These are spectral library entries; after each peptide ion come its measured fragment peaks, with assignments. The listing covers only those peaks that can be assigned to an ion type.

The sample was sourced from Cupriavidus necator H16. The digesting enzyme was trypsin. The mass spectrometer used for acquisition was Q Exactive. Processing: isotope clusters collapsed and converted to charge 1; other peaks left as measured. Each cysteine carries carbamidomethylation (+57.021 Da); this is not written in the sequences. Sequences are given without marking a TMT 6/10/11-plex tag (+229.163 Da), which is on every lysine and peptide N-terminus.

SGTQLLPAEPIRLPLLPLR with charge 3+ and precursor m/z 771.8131
102.056/1% = imm. E
112.088/1% = imm. R-NH3
158.093/2% = y(1)-NH3
175.120/12% = y(1)
230.172/9% = tag ion
298.141/3% = internal-PAE
317.205/2% = b(1)
368.231/3% = y(3)-NH3
374.227/1% = b(2)
385.258/2% = y(3)
475.274/1% = b(3)
603.333/9% = b(4)
688.422/2% = a(5)
708.478/4% = y(6)
716.417/11% = b(5)
821.564/3% = y(7)
829.501/8% = b(6)
1126.633/3% = b(9)
1170.772/4% = y(10)-NH3
1187.804/13% = y(10)
1467.906/6% = y(13)-NH3
1484.939/4% = y(13)
1492.872/2% = b(12)
1816.098/5% = b(15)
1929.179/5% = b(16)
1997.241/3% = y(18)
2139.308/3% = b(18)
2313.431/100% = prec
Chance of being right: 0.99